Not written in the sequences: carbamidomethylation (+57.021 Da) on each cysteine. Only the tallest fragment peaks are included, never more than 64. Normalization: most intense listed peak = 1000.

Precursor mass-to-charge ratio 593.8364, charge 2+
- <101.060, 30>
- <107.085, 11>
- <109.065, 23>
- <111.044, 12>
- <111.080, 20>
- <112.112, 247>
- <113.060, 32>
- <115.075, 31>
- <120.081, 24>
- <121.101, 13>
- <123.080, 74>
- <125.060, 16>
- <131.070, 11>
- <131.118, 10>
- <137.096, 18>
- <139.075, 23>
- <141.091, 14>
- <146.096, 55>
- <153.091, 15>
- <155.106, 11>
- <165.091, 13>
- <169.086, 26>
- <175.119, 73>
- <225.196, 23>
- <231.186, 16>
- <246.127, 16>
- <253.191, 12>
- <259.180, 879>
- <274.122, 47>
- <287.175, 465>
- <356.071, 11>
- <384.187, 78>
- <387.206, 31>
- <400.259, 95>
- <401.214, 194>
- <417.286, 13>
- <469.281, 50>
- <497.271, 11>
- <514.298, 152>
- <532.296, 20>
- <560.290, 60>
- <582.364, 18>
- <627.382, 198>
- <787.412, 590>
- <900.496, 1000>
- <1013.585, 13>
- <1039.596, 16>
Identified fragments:
m/z 175.119: y1 +R
m/z 401.214: y3 +PE
m/z 514.298: y4 +L
m/z 627.382: y5 +L
m/z 787.412: y6 +C
m/z 900.496: y7 +L
m/z 1013.585: y8 +L
m/z 287.175: b2 +[Delta:H(2)C(2)]-FL
m/z 400.259: b3 +L
m/z 560.290: b4 +C
m/z 384.187: y3-NH3
m/z 497.271: y4-NH3
m/z 146.096: a1
m/z 259.180: a2
m/z 532.296: a4
m/z 246.127: internal LC-CO
m/z 274.122: internal LC
m/z 387.206: internal LLC
m/z 120.081: imm F
Likeliest peptide: [Delta:H(2)C(2)]-FLLCLLPER (confidence 50%); else [Delta:H(2)C(2)]-FLLCILPER (confidence 35%); else other (confidence 15%)
These differ only by I and L, which have the same mass.
Observed mass: 1185.658 Da

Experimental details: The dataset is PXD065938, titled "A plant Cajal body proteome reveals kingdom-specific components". The sample analysed here came from Nicotiana benthamiana. Recorded for this sample: material: leaf nuclear fractions and isolated Cajal bodies; extract: fluorescence-activated sorted nuclei and particles, crosslink reversed; method: label-free, Orbitrap Exploris 480, top20 HCD; pooled peak list. The protein sample was treated with trypsin for digestion. Fragments with a clear isotope pattern were recalculated as singly charged ions.